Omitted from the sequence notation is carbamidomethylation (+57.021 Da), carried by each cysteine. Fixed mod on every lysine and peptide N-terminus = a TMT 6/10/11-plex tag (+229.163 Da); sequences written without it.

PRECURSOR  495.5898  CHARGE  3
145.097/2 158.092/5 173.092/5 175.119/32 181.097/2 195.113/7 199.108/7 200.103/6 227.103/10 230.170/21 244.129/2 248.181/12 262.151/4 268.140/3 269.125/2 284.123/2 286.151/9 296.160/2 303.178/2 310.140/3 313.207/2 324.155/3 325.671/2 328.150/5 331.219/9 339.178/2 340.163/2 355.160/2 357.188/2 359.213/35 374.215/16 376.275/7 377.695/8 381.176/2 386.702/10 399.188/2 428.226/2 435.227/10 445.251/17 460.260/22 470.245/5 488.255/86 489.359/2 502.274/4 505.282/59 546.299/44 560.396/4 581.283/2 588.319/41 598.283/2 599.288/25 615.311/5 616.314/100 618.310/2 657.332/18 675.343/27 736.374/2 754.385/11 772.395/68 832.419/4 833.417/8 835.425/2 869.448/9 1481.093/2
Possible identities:
#1 EEQPPETAAQR (high)
Modified residues: only the fixed ones; Calculated mass: 1483.7470 Da; Error: +0.4 ppm; Matched intensity: 83%; Cleavages seen: 10 of 10; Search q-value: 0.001; Source protein: ERO1-like protein alpha (ERO1A, Q96HE7); Protein's organism: Homo sapiens
Assigned peaks:
- y1 +R, 175.119
- y2 +Q, 303.178
- y3 +A, 374.215
- y4 +A, 445.251
- y5 +T, 546.299
- y6 +E, 675.343
- y7 +P, 772.395
- y7++, 386.702
- y8 +P, 869.448
- y8++, 435.227
- b1 +E, 359.213
- b2 +E, 488.255
- b3 +Q, 616.314
- y1-NH3, 158.092
- y2-NH3, 286.151
- y3-NH3, 357.188
- y4-NH3, 428.226
- y6-H2O, 657.332
- y7-H2O, 754.385
- y7-H2O++, 377.695
- b2-H2O, 470.245
- b3-NH3, 599.288
- a1, 331.219
- a2, 460.260
- a3, 588.319
- TA-CO internal, 145.097
- TA internal, 173.092
- PP internal, 195.113
- PE-CO internal, 199.108
- AQ internal, 200.103
- PE internal, 227.103
- TAA internal, 244.129
- PET-H2O internal, 310.140
- PPE internal, 324.155
- PET internal, 328.150
- EQP internal, 355.160
- PETA internal, 399.188
- PETAAQ internal, 598.283
- cleaved tag, 230.170

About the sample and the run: Source organism: Homo sapiens. The sample: material: lung tissue; clinical group: never-smoker lung adenocarcinoma without EGFR or ALK alteration; extract: tryptic peptides, high-pH reversed-phase fraction, global proteome; fraction: 14. Digested with trypsin. Setup: Q Exactive, HCD.